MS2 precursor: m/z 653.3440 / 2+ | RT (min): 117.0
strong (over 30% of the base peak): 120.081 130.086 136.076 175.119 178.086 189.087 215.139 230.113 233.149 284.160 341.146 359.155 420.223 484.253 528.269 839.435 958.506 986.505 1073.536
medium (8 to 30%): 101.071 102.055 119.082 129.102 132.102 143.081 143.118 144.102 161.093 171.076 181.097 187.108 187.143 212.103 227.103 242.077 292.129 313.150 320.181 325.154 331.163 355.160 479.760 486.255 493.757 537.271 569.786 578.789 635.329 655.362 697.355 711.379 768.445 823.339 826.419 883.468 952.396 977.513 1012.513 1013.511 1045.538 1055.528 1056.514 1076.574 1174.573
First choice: TQVRPEQFSTL
Confidence in the match: 0.99
Mods: none
Formula: C57H92N16O19
Precursor mass error: +0.8 ppm
Matched intensity: 52%
Bond coverage: 7 of 10
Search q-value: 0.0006
Cleavage: one end was not made by the enzyme
Order taken from the database: T1-Q2, R4-E6
Fragment annotation:
101.071,imm. Q
102.055,imm. E
120.081,imm. F
132.102,y1
161.093,int(ST-CO)
171.076,int(ST-H2O)
189.087,int(ST)
212.103,b2-H2O
215.139,y2-H2O
227.103,int(PE)
230.113,b2
233.149,y2
320.181,y3
355.160,int(PEQ)
420.223,b7 2+
493.757,b8 2+
528.269,b9-H2O 2+
537.271,b9 2+
578.789,b10-H2O 2+
711.379,b6
839.435,b7
958.506,a8
977.513,y8
986.505,b8
1045.538,a9
1055.528,b9-H2O
1056.514,b9-NH3
1073.536,b9
1076.574,y9

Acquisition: The enzyme used for digestion was trypsin. The instrument was Q Exactive, and the fragmentation method was HCD.